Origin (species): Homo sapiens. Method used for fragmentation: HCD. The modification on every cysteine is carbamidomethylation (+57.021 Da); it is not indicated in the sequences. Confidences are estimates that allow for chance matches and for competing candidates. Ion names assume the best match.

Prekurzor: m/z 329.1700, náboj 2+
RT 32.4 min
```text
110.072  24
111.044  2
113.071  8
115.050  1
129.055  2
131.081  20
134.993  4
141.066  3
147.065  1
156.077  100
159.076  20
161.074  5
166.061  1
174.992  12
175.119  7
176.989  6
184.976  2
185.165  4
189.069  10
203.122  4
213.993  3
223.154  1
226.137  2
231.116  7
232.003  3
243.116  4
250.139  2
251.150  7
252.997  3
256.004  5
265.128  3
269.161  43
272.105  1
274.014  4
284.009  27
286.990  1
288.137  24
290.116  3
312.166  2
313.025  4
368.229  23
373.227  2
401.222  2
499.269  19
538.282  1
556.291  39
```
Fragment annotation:
| m/z | ion |
|---|---|
| 156.08 | y1 |
| 269.16 | y2 |
| 368.23 | y3 |
| 499.27 | y4 |
| 250.14 | y4^2+ |
| 556.29 | y5 |
| 159.08 | b2 |
| 290.12 | b3 |
| 251.15 | y2-H2O |
| 141.07 | b2-H2O |
| 272.11 | b3-H2O |
| 131.08 | a2 |
| 161.07 | int GM-CO |
| 189.07 | int GM |
| 203.12 | int MV-CO |
| 231.12 | int MV |
| 288.14 | int GMV |
| 401.22 | int GMVI |
| 110.07 | immonium H |
Proposed peptides:
  TGMVIH (prob. 90%)
Modified residues: none; Monoisotopic mass: 656.3316 Da; Precursor error: -9.3 ppm; Bond coverage: 5 of 5